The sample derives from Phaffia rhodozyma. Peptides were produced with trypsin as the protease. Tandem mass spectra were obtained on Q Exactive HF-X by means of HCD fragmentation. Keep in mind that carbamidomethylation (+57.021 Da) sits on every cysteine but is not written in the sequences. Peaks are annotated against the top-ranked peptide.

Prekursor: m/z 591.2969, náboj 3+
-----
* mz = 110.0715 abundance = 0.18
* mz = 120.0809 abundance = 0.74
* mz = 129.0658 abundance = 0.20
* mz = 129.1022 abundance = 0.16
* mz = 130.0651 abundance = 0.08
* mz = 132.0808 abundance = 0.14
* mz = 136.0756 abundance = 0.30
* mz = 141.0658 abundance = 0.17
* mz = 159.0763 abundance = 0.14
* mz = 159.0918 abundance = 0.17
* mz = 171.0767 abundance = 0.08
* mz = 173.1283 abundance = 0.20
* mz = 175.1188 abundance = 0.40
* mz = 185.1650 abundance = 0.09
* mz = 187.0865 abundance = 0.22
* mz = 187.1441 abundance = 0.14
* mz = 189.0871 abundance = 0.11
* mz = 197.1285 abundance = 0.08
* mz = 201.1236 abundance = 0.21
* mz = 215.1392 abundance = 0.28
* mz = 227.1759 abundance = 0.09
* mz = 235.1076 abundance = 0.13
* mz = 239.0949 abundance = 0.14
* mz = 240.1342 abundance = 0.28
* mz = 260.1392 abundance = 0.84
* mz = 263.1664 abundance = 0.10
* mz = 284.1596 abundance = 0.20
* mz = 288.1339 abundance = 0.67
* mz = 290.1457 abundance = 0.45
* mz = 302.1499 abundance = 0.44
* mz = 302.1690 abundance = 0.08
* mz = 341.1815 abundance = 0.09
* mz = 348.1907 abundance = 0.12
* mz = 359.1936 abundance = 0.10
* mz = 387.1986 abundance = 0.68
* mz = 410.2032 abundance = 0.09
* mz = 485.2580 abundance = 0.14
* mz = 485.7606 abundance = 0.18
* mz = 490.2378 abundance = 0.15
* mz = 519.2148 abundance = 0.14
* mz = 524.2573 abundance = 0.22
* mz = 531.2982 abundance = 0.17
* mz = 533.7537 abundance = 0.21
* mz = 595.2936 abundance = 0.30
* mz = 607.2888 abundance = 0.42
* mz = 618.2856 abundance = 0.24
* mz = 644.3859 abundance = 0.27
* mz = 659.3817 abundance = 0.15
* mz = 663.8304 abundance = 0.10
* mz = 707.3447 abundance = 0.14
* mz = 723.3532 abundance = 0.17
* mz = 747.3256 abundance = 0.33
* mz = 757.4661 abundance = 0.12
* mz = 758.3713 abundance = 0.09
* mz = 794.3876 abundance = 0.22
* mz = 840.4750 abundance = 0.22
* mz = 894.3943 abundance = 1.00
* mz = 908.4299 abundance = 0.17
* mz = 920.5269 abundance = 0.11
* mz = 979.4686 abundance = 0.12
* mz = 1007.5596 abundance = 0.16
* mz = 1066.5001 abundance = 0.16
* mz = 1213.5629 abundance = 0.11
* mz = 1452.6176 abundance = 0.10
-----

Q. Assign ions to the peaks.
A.
y1 +R: 175.1188
y2 +D: 290.1457
y3 +P: 387.1986
y4 +H: 524.2573
y5 +A: 595.2936
y6 +Q: 723.3532
y7 +A: 794.3876
y8 +N: 908.4299
y9 +A: 979.4686
y9++: 490.2378
y10 +S: 1066.5001
y10++: 533.7537
y11 +F: 1213.5629
y11++: 607.2888
y12++ +I: 663.8304
y13++ +S: 707.3447
b4: 359.1936
b3-H2O: 240.1342
b4-H2O: 341.1815
int(SIT-H2O): 284.1596
int(SIT): 302.1690
int(SIF): 348.1907
Imm-H: 110.0715
Imm-F: 120.0809

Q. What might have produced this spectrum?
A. GSITSIFSANAQAHPDR
ID confidence: very high

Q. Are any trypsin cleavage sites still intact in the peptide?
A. There are none.

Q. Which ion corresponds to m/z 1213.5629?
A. m/z 1213.5629: y11, the last 11 residues (FSANAQAHPDR), charge 1+.

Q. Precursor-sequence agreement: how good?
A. theoretical_mz=591.2956; error=+2.2 ppm.